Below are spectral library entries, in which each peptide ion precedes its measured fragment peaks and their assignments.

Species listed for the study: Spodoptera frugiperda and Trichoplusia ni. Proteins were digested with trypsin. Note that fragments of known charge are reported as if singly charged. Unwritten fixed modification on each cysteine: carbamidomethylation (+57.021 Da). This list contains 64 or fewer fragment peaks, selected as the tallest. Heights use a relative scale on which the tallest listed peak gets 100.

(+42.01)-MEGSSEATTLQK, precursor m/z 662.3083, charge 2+
- 129.102|10 y1-H2O
- 146.063|22 a1
- 147.113|55 y1
- 147.422|19
- 168.482|13
- 174.058|59 b1
- 178.234|47
- 187.652|14
- 258.140|14
- 303.100|20 b2
- 341.146|24
- 360.122|18 b3
- 403.163|20
- 489.304|23 y4
- 584.245|18
- 590.351|56 y5
- 634.337|100
- 877.469|60 y8
- 964.490|29 y9
- 1021.518|63 y10
Reliability: 0.99

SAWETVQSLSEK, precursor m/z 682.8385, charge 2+
- 120.082|3
- 128.350|3
- 129.102|8 y1-H2O
- 130.066|3
- 131.081|14 a2
- 136.075|5
- 141.101|3
- 147.113|17 y1
- 147.228|3
- 157.097|3
- 159.077|9 b2
- 159.092|95 immonium W
- 170.060|5
- 177.317|3
- 178.206|7
- 178.240|8
- 179.175|3
- 185.092|4
- 187.087|14
- 187.144|7
- 215.139|4
- 216.101|12
- 276.157|4 y2
- 288.134|5 int(WE-CO)
- 298.176|3
- 299.106|5
- 310.182|3
- 316.131|17 int(WE)
- 345.155|16 b3
- 361.207|5
- 363.187|20 y3
- 458.161|4
- 474.203|4 b4
- 476.274|7 y4
- 563.302|26 y5
- 570.783|4
- 595.297|7 y10-NH3++
- 619.352|6
- 673.348|5 y6-H2O
- 674.338|11 precursor-NH3++
- 691.363|27 y6
- 716.410|22
- 790.428|40 y7
- 875.486|8
- 879.465|4
- 891.480|100 y8
- 941.410|5
- 964.566|5
- 992.555|7
- 1002.510|26 y9-H2O
- 1020.525|72 y9
- 1056.598|6
- 1204.626|4
- 1206.597|13 y10
Reliability: 0.99